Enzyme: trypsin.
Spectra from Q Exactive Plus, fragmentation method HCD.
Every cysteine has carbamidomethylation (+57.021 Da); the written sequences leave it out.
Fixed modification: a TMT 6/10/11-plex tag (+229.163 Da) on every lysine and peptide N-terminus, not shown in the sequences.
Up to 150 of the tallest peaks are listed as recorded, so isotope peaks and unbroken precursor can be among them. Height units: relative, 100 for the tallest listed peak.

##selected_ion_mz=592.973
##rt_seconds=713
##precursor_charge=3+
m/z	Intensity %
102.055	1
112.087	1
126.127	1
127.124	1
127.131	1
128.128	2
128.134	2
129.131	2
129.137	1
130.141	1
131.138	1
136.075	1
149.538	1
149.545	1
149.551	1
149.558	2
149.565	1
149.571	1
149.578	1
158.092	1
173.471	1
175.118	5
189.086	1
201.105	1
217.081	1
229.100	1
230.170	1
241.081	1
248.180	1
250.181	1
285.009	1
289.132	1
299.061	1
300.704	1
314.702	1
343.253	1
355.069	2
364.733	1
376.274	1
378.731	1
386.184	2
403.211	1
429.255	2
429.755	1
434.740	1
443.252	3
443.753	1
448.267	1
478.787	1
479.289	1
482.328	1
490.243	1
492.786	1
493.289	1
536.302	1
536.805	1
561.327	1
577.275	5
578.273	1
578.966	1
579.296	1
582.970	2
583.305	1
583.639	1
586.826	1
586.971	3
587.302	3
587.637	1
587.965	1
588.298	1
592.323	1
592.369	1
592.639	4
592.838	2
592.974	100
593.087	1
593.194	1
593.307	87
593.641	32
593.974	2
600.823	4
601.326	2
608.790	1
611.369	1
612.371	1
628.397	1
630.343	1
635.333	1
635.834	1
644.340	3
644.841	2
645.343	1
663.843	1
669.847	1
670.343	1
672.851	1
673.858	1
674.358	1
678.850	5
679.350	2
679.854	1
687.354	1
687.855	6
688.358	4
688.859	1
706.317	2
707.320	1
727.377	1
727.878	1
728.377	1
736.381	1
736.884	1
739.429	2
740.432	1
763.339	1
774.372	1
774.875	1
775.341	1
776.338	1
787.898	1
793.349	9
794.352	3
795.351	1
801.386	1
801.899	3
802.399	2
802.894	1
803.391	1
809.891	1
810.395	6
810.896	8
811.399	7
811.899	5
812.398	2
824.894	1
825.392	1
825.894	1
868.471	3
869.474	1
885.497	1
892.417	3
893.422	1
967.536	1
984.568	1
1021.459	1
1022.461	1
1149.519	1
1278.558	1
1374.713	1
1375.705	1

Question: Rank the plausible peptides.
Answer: LREQEVSESSPMR (99%)

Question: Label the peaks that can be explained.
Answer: [(175.118, "y1"), (403.211, "y3"), (490.243, "y4"), (577.275, "y5"), (706.317, "y6"), (793.349, "y7"), (892.417, "y8"), (1021.459, "y9"), (1149.519, "y10"), (1278.558, "y11"), (343.253, "b1"), (250.181, "b2(2+)"), (628.397, "b3"), (314.702, "b3(2+)"), (378.731, "b4(2+)"), (885.497, "b5"), (443.252, "b5(2+)"), (984.568, "b6"), (492.786, "b6(2+)"), (536.302, "b7(2+)"), (600.823, "b8(2+)"), (644.340, "b9(2+)"), (1374.713, "b10"), (687.855, "b10(2+)"), (736.381, "b11(2+)"), (801.899, "b12(2+)"), (158.092, "y1-17"), (289.132, "y2-17"), (386.184, "y3-17"), (775.341, "y7-18"), (482.328, "b2-17"), (611.369, "b3-17"), (739.429, "b4-17"), (868.471, "b5-17"), (434.740, "b5-17(2+)"), (967.536, "b6-17"), (635.333, "b9-18(2+)"), (678.850, "b10-18(2+)"), (727.377, "b11-18(2+)"), (586.971, "prec-18(3+)"), (592.974, "prec(3+)"), (189.086, "internal SE-28"), (201.105, "internal PM-28"), (217.081, "internal SE"), (229.100, "internal PM"), (102.055, "immonium E"), (112.087, "immonium R-17"), (230.170, "whole tag"), (126.127, "reporter"), (127.124, "reporter"), (127.131, "reporter"), (128.128, "reporter"), (128.134, "reporter"), (129.131, "reporter"), (129.137, "reporter"), (130.141, "reporter"), (131.138, "reporter"), (443.753, "b5(2+) M+1"), (493.289, "b6(2+) M+1"), (536.805, "b7(2+) M+1"), (578.273, "y5 M+1"), (587.302, "prec-18(3+) M+1"), (587.637, "prec-18(3+) M+2"), (593.307, "prec(3+) M+1"), (593.641, "prec(3+) M+2"), (593.974, "prec(3+) M+3"), (601.326, "b8(2+) M+1"), (612.371, "b3-17 M+1"), (635.834, "b9-18(2+) M+1"), (644.841, "b9(2+) M+1"), (645.343, "b9(2+) M+2"), (679.350, "b10-18(2+) M+1"), (679.854, "b10-18(2+) M+2"), (688.358, "b10(2+) M+1"), (688.859, "b10(2+) M+2"), (707.320, "y6 M+1"), (727.878, "b11-18(2+) M+1"), (728.377, "b11-18(2+) M+2"), (736.884, "b11(2+) M+1"), (740.432, "b4-17 M+1"), (776.338, "y7-18 M+1"), (794.352, "y7 M+1"), (795.351, "y7 M+2"), (802.399, "b12(2+) M+1"), (802.894, "b12(2+) M+2"), (803.391, "b12(2+) M+3"), (869.474, "b5-17 M+1"), (893.422, "y8 M+1"), (1022.461, "y9 M+1"), (1375.705, "b10 M+1")]

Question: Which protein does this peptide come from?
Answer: coproporphyrinogen oxidase (CTHT_0005000, G0RY10, Chaetomium thermophilum), residues 13 to 25.

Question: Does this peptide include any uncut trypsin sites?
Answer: 1 left uncut: after R2.

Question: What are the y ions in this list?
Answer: y1, y3, y4, y5, y6, y7, y8, y9, y10 and y11.